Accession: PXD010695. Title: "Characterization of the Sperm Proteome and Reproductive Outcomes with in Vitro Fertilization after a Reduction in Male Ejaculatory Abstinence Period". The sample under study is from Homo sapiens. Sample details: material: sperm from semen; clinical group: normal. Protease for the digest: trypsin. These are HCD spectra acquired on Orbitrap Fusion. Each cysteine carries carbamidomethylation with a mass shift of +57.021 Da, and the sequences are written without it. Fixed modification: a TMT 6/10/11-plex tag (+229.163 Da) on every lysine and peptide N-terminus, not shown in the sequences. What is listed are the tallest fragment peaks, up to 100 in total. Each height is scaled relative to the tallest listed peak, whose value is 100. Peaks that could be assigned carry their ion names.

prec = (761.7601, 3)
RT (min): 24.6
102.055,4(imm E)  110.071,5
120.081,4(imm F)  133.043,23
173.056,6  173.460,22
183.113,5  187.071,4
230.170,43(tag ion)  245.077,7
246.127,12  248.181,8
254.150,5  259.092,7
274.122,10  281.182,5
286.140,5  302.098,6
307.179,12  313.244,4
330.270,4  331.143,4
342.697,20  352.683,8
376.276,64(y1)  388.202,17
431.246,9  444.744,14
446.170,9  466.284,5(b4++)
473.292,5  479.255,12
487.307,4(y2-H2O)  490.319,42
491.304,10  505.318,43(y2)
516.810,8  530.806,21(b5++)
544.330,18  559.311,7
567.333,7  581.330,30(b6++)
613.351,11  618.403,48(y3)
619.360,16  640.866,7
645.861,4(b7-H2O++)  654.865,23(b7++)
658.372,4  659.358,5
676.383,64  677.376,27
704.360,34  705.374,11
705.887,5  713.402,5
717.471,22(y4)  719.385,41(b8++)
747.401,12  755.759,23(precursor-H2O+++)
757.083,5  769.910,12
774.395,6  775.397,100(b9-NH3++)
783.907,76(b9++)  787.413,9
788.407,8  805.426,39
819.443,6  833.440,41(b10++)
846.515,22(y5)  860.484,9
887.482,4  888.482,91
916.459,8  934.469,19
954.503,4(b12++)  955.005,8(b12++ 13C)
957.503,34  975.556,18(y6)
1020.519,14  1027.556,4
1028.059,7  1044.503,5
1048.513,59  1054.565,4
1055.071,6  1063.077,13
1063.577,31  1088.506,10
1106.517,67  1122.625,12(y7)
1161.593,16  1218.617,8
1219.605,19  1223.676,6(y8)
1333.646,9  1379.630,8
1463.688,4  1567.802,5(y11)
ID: EKTNETFEEVIEK
Match probability: 99%
Lower-ranked matches: n/a
Modified residues: only the fixed ones
Molecular formula: C93[13C]12H170N19[15N]3O33
Theoretical neutral mass: 2282.2614 Da
Precursor mass error: -1.3 ppm
Intensity explained: 39%
Bonds covered: 10 of 12
Residues whose order the peaks leave open: E1-K2, T3-N4